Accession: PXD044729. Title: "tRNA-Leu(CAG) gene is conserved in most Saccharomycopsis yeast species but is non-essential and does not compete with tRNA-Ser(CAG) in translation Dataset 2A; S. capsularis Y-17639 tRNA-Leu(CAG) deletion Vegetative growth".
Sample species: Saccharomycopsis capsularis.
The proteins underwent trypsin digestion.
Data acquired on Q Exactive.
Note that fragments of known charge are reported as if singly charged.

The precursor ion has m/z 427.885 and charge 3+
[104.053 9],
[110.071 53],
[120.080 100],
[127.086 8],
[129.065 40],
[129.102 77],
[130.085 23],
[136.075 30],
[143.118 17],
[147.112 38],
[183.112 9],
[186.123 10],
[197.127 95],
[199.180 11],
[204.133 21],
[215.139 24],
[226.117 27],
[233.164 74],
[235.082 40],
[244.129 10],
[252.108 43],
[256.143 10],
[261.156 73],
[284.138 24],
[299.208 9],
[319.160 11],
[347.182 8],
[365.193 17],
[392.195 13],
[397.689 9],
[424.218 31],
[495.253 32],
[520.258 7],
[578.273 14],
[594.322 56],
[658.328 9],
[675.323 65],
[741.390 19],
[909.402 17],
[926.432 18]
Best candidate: EIINHPWMNK
ID confidence: secure, 99%
Other candidates: none
PTMs: none
Formula: C58H88N16O15S
Theoretical neutral mass: 1280.6336 Da
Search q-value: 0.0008
Precursor neutral mass: 1280.633 Da
Stretches of unproven order: E1-I2, N4-H5
Ion assignments:
[104.053 9] immonium M,
[110.071 53] immonium H,
[120.080 100] unknown,
[127.086 8] unknown,
[129.065 40] unknown,
[129.102 77] y(1)-H2O+,
[130.085 23] y(1)-NH3+,
[136.075 30] unknown,
[143.118 17] unknown,
[147.112 38] y(1)+,
[183.112 9] unknown,
[186.123 10] unknown,
[197.127 95] unknown,
[199.180 11] unknown,
[204.133 21] unknown,
[215.139 24] a(2)+,
[226.117 27] unknown,
[233.164 74] unknown,
[235.082 40] unknown,
[244.129 10] y(2)-NH3+,
[252.108 43] unknown,
[256.143 10] unknown,
[261.156 73] y(2)+,
[284.138 24] unknown,
[299.208 9] unknown,
[319.160 11] unknown,
[347.182 8] unknown,
[365.193 17] internal INH,
[392.195 13] y(3)+,
[397.689 9] unknown,
[424.218 31] unknown,
[495.253 32] unknown,
[520.258 7] y(8)++,
[578.273 14] y(4)+,
[594.322 56] unknown,
[658.328 9] unknown,
[675.323 65] y(5)+,
[741.390 19] unknown,
[909.402 17] y(7)-NH3+,
[926.432 18] y(7)+